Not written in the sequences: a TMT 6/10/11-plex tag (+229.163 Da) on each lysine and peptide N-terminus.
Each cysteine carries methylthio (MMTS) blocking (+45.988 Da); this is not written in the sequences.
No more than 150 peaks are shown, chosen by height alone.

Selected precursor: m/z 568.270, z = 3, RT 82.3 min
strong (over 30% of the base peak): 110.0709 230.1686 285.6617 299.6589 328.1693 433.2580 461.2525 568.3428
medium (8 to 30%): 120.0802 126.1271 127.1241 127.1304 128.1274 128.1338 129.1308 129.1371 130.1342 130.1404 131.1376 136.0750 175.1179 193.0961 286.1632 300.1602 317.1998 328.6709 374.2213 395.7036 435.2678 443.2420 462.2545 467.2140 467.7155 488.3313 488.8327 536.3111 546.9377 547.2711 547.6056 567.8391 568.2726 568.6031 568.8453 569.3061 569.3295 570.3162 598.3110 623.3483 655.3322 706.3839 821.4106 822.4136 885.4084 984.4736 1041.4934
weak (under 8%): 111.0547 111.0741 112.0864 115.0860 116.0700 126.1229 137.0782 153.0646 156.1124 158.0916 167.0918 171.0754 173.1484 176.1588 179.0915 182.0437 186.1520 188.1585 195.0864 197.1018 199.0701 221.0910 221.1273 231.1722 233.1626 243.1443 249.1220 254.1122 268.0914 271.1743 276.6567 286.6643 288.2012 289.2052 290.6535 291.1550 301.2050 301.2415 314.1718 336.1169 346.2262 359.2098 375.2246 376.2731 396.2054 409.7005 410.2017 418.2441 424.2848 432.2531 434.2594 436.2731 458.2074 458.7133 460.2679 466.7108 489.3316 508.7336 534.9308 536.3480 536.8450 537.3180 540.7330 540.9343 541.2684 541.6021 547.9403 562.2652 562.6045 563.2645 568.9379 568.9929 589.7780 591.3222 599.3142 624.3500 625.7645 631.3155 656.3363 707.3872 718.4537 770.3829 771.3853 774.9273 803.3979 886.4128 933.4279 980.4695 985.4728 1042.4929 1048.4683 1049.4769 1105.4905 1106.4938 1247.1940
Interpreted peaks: 175.1179 = y_1+ +R, 288.2012 = y_2+ +I, 435.2678 = y_3+ +F, 536.3111 = y_4+ +T, 623.3483 = y_5+ +S, 770.3829 = y_6+ +M(+15.99), 885.4084 = y_7+ +D, 1048.4683 = y_8+ +Y, 1105.4905 = y_9+ +G, 317.1998 = b_1+ +S, 374.2213 = b_2+ +G, 461.2525 = b_3+ +S, 598.3110 = b_4+ +H, 299.6589 = b_4++, 655.3322 = b_5+ +G, 328.1693 = b_5++, 409.7005 = b_6++ +Y, 933.4279 = b_7+ +D, 467.2140 = b_7++, 540.7330 = b_8++ +M(+15.99), 158.0916 = y_1-NH3+, 271.1743 = y_2-NH3+, 418.2441 = y_3-NH3+, 706.3839 = y_6-CH4SO+, 821.4106 = y_7-CH4SO+, 984.4736 = y_8-CH4SO+, 1041.4934 = y_9-CH4SO+, 443.2420 = b_3-H2O+, 290.6535 = b_4-H2O++, 458.2074 = b_7-H2O++, 625.7645 = b_10-H2O++, 289.2052 = a_1+, 346.2262 = a_2+, 433.2580 = a_3+, 570.3162 = a_4+, 546.9377 = prec-CH4SO+++, 562.2652 = prec-H2O+++, 568.2726 = prec+++, 167.0918 = int. HG-CO, 193.0961 = int. GY-CO, 195.0864 = int. HG, 221.0910 = int. GY, 221.1273 = int. TF-CO, 249.1220 = int. TF, 336.1169 = int. GYD, 110.0709 = immonium H, 112.0864 = immonium R-NH3, 120.0802 = immonium F, 136.0750 = immonium Y, 230.1686 = intact tag, 126.1229 = reporter ion, 126.1271 = reporter ion, 127.1241 = reporter ion, 127.1304 = reporter ion, 128.1274 = reporter ion, 128.1338 = reporter ion, 129.1308 = reporter ion, 129.1371 = reporter ion, 130.1342 = reporter ion, 130.1404 = reporter ion, 131.1376 = reporter ion, 111.0741 = immonium H M+1, 137.0782 = immonium Y M+1, 231.1722 = intact tag M+1, 291.1550 = b_4-H2O++ M+1, 300.1602 = b_4++ M+1, 328.6709 = b_5++ M+1, 375.2246 = b_2+ M+1, 410.2017 = b_6++ M+1, 434.2594 = a_3+ M+1, 436.2731 = y_3+ M+1, 458.7133 = b_7-H2O++ M+1, 462.2545 = b_3+ M+1, 467.7155 = b_7++ M+1, 537.3180 = y_4+ M+1, 547.2711 = prec-CH4SO+++ M+1, 547.6056 = prec-CH4SO+++ M+2, 547.9403 = prec-CH4SO+++ M+3, 562.6045 = prec-H2O+++ M+1, 568.6031 = prec+++ M+1, 568.9379 = prec+++ M+2, 599.3142 = b_4+ M+1, 624.3500 = y_5+ M+1, 656.3363 = b_5+ M+1, 707.3872 = y_6-CH4SO+ M+1, 771.3853 = y_6+ M+1, 822.4136 = y_7-CH4SO+ M+1, 886.4128 = y_7+ M+1, 985.4728 = y_8-CH4SO+ M+1, 1042.4929 = y_9-CH4SO+ M+1, 1049.4769 = y_8+ M+1, 1106.4938 = y_9+ M+1
Call: SGSHGYDM(+15.99)STFIR
Estimated confidence: confident
Other candidates: nothing close
Theoretical neutral mass: 1701.7984 Da
Backbone bonds with an ion: 12 of 12
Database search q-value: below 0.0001

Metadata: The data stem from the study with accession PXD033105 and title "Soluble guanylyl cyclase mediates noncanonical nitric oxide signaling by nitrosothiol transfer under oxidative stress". Species listed for the study: Mus musculus and Rattus norvegicus. The sample was digested using trypsin. Acquired on Q Exactive HF.